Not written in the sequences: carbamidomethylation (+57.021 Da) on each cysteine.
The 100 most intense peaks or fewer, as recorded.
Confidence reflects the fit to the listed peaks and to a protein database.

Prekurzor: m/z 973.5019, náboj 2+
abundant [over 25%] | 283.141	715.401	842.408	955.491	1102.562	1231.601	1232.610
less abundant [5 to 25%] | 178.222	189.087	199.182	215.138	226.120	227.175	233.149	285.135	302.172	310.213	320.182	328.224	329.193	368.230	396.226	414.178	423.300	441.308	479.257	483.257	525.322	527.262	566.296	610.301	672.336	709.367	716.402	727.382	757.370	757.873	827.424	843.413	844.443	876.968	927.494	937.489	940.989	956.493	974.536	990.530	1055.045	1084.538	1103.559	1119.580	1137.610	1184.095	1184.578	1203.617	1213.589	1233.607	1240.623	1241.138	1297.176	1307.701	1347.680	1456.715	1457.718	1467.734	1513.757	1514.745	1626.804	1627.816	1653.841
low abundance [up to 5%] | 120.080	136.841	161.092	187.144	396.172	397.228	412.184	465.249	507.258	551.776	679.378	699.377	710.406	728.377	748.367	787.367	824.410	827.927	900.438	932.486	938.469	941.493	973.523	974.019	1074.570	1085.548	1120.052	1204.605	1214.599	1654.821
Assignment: HFEITVDIFEPQGISTL - 0.99
Mods: none
Molecular formula: C90H136N20O28
Error: +3.1 ppm
Bonds covered: 12 of 16
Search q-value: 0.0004
Termini: one end was not made by the enzyme
Peak annotations: 233.149 = y2 | 320.182 = y3 | 715.401 = y7 | 844.443 = y8 | 285.135 = b2 | 414.178 = b3 | 527.262 = b4 | 727.382 = b6 | 842.408 = b7 | 955.491 = b8 | 1102.562 = b9 | 551.776 = b9 2+ | 1231.601 = b10 | 1456.715 = b12 | 757.370 = b13 2+ | 1626.804 = b14 | 215.138 = y2-H2O | 302.172 = y3-H2O | 827.424 = y8-NH3 | 396.172 = b3-H2O | 610.301 = b5-H2O | 709.367 = b6-H2O | 937.489 = b8-H2O | 1084.538 = b9-H2O | 1213.589 = b10-H2O | 748.367 = b13-H2O 2+ | 927.494 = a8 | 1074.570 = a9 | 161.092 = ST-CO internal | 189.087 = ST internal | 226.120 = PQ internal | 283.141 = PQG internal | 396.226 = PQGI internal | 412.184 = EPQG internal | 483.257 = PQGIS internal | 120.080 = imm. F | 397.228 = PQGI internal iso1 | 716.402 = y7 iso1 | 757.873 = b13 2+ iso1 | 843.413 = b7 iso1 | 956.493 = b8 iso1 | 1085.548 = b9-H2O iso1 | 1103.559 = b9 iso1 | 1214.599 = b10-H2O iso1 | 1232.610 = b10 iso1 | 1233.607 = b10 iso2 | 1457.718 = b12 iso1 | 1627.816 = b14 iso1

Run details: The proteins underwent trypsin digestion. Recorded with HCD fragmentation (instrument: Orbitrap Fusion Lumos).